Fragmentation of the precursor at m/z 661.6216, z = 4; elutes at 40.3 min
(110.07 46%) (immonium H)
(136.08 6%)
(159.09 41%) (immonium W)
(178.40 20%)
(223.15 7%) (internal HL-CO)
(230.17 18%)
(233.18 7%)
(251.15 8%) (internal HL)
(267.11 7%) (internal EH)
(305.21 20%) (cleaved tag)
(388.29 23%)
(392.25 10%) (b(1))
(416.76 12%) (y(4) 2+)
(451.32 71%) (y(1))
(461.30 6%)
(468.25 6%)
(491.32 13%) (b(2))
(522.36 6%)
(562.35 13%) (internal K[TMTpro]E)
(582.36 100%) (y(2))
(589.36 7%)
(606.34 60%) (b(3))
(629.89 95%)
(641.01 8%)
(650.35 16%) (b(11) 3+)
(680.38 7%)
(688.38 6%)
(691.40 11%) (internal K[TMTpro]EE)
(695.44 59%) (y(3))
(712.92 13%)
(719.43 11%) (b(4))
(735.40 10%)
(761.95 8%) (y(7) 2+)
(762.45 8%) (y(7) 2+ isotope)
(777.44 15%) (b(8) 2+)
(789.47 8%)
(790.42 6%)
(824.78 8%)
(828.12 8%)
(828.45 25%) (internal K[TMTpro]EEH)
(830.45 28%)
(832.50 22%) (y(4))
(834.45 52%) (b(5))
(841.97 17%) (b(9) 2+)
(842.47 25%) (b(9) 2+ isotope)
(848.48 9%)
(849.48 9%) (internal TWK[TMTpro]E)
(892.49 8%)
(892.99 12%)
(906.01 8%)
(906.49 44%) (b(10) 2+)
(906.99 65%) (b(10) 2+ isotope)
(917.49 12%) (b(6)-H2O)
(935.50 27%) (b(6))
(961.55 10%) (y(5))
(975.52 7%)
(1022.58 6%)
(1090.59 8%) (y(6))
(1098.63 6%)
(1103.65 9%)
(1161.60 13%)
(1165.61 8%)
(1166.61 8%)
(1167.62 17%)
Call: [TMTpro]-SVDLDTWK[TMTpro]EEHLMK[TMTpro] - 99%
Mods: a TMTpro tag on the N-terminus, a TMTpro tag on K8 and a TMTpro tag on K14
Monoisotopic mass: 2642.4560 Da
Bonds covered: 13 of 13
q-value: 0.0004
Protein match: ARF GAP with effector function(S) (AGE2, A6ZVM5)

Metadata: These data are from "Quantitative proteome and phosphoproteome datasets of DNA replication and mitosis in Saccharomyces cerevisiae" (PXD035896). Taxon: Saccharomyces cerevisiae. The proteins underwent trypsin digestion. The data were collected using HCD fragmentation.